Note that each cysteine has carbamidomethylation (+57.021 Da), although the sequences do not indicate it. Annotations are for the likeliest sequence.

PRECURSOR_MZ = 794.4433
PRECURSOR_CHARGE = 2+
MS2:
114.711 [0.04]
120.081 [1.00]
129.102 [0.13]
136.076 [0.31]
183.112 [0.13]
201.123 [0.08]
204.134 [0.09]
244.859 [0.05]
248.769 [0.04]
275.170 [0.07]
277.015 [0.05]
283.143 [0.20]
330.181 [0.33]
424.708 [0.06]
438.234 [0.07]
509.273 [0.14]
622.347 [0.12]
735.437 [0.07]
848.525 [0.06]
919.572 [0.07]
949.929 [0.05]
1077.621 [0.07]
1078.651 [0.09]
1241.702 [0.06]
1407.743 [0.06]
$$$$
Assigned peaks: immonium F = 120.081, b(3)-H2O = 330.181, immonium Y = 136.076, y(5) = 509.273, b(2)-H2O = 183.112, y(1)-H2O = 129.102, y(6) = 622.347, y(2) = 204.134, b(2) = 201.123, y(11) = 1077.621, y(9) = 919.572, y(7) = 735.437, y(3) = 275.170, y(4) = 438.234, y(8) = 848.525
Putative peptide: ISFYSAALILAYAGK [99%]
Modified residues: none
Chemical formula: C77H118N16O20
Calculated monoisotopic mass: 1586.8708 Da
Precursor error: +0.8 ppm
Cleavages seen: 10 of 14
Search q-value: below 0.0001
Taxon: Nitrososphaera viennensis
Measured neutral mass: 1586.872 Da

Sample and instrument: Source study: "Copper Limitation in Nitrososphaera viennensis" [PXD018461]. This sample is of Nitrososphaera viennensis EN76 origin. Sample details: strain: EN76; material: cells; treatment: copper limitation (TETA chelator); time: 13 days; extract: TRIzol protein extract. Cleaved with trypsin. Instrument = Q Exactive Plus. Peaks come from MaxQuant's processed lists, in which most multiply charged fragments are given as 1+.